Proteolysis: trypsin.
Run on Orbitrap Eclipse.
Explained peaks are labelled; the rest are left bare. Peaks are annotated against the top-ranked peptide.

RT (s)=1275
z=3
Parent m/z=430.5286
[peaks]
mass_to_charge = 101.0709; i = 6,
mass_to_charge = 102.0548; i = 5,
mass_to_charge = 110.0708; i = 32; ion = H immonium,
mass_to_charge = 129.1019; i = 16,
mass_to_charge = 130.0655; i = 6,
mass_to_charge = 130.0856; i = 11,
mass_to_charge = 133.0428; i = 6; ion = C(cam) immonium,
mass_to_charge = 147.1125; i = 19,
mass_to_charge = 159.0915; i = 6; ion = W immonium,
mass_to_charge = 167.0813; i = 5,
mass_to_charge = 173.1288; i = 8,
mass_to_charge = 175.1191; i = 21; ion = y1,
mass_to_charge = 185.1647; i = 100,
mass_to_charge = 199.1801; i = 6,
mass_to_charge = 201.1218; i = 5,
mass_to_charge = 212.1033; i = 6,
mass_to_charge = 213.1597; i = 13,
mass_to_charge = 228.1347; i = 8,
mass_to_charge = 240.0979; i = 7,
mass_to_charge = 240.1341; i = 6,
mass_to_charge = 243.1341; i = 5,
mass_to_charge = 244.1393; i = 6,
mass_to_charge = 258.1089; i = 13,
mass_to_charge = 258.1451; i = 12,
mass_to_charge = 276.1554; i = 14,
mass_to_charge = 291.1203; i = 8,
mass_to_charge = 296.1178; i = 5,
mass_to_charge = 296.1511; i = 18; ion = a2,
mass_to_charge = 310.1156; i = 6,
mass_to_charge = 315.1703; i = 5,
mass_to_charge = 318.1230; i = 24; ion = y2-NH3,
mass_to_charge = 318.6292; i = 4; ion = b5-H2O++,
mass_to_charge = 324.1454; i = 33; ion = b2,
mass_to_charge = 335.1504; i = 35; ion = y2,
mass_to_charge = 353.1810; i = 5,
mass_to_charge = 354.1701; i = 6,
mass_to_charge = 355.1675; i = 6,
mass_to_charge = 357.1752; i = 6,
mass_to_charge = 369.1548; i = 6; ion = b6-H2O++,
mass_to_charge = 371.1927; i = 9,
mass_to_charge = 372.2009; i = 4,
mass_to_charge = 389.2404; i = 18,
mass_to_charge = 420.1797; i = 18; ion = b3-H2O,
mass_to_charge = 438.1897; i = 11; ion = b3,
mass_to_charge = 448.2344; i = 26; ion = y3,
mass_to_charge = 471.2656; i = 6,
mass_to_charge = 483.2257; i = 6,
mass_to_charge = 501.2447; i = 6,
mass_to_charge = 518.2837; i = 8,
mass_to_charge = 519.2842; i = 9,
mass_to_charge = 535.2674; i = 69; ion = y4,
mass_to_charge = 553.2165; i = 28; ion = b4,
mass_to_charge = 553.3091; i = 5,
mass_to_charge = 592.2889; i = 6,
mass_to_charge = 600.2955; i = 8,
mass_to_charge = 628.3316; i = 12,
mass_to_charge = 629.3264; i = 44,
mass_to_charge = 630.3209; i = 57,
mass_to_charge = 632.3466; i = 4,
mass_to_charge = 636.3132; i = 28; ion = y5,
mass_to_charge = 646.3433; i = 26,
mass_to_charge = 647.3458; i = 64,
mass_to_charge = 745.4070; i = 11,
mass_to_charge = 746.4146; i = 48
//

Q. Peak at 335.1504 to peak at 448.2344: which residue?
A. With a residue mass of 113.0841, leucine or isoleucine (L/I) matches the gap of 113.0840.

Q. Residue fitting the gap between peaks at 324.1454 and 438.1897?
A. Difference 114.0443, in line with asparagine (N) (residue mass 114.0429).

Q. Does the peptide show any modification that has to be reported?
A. Yes, this peptide has carbamidomethylation on C9.

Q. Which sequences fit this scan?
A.
  HWNDTTSIC[Carbamidomethyl]R (99%)
Probably mixed in: LVQELEK [z=2] - 147.1125 is y1; 213.1597 is b2; 276.1554 is y2; 389.2404 is y3; 518.2837 is y4; 646.3433 is y5; 745.4070 is y6